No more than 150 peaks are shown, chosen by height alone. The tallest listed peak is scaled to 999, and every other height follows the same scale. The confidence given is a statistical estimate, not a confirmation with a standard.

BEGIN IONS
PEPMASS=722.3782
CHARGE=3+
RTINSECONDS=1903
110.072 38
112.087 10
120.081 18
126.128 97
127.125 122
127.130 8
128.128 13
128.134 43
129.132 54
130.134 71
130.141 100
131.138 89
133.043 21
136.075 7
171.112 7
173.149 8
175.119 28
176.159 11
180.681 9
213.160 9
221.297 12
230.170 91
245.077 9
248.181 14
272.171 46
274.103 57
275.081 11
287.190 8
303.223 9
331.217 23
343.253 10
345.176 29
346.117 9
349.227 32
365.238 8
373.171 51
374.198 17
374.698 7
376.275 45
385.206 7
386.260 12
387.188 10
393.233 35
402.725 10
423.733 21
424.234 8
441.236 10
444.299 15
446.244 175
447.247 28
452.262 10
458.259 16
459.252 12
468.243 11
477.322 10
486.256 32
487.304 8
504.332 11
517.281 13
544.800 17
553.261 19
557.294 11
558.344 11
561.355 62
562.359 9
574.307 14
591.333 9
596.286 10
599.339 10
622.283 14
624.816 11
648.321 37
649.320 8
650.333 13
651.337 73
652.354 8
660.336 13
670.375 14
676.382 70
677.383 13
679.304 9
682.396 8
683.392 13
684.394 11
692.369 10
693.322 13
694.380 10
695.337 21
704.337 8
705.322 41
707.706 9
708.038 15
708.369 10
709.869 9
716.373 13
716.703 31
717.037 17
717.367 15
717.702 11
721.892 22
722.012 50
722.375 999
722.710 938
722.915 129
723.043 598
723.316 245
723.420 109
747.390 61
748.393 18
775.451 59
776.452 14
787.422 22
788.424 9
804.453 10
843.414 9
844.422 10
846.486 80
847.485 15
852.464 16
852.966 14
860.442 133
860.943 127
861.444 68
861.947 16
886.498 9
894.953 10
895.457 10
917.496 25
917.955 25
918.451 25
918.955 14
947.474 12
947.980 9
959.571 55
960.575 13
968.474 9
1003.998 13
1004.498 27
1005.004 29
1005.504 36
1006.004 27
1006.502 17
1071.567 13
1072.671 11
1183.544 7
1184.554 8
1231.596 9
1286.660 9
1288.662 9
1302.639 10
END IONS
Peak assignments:
175.119,y1
272.171,y2
591.333,y4
804.453,y6
402.725,y6++
452.262,y7++
544.800,y10++
624.816,y11++
660.336,y12++
709.869,y13++
860.442,y16++
917.955,y17++
331.217,b1
446.244,b2
517.281,b3
648.321,b4
747.390,b5
917.496,b7
947.474,b16++
574.307,y4-NH3
787.422,y6-NH3
1071.567,y10-NH3
1231.596,y11-NH3
1302.639,y12-NH3
303.223,a1
716.373,parent-H2O+++
716.703,parent-NH3+++
722.375,parent+++
275.081,int. C(cam)GG
346.117,int. AC(cam)GG
112.087,immonium R-NH3
133.043,immonium C(cam)
136.075,immonium Y
230.170,intact tag
126.128,tag reporter
127.125,tag reporter
127.130,tag reporter
128.128,tag reporter
128.134,tag reporter
129.132,tag reporter
130.134,tag reporter
130.141,tag reporter
131.138,tag reporter
447.247,b2 iso1
649.320,b4 iso1
717.037,parent-NH3+++ iso1
717.367,parent-NH3+++ iso2
717.702,parent-NH3+++ iso3
722.710,parent+++ iso1
723.043,parent+++ iso2
748.393,b5 iso1
788.424,y6-NH3 iso1
860.943,y16++ iso1
861.444,y16++ iso2
861.947,y16++ iso3
918.451,y17++ iso1
918.955,y17++ iso2
947.980,b16++ iso1
Shortlist: {"(tmt)-TN(deam)AMVVAC(cam)GGAVNVYRPR": "99%"}
Modified residues: a TMT 6/10/11-plex tag on the N-terminus, deamidation on N2 and carbamidomethylation on C8
Chemical formula: C89[13C]4H154N27[15N]O27S2
Calculated monoisotopic mass: 2164.1084 Da
Precursor mass error: +2.0 ppm
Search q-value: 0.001
Observed mass: 2164.113 Da
Residues whose order the peaks leave open: G9-A11, N13-V14, Y15-R16

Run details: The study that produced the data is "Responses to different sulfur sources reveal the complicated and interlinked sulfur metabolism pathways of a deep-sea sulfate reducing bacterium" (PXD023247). organism=Oceanidesulfovibrio marinus. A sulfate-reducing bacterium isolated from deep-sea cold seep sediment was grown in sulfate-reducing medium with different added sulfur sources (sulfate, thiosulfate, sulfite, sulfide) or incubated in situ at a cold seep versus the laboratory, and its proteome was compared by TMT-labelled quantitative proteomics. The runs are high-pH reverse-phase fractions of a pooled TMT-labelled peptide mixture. Conditions of this sample: run type: fraction series; strain: CS1; material: cells. Digest: trypsin. Note that the data were acquired on Q Exactive Plus with HCD fragmentation.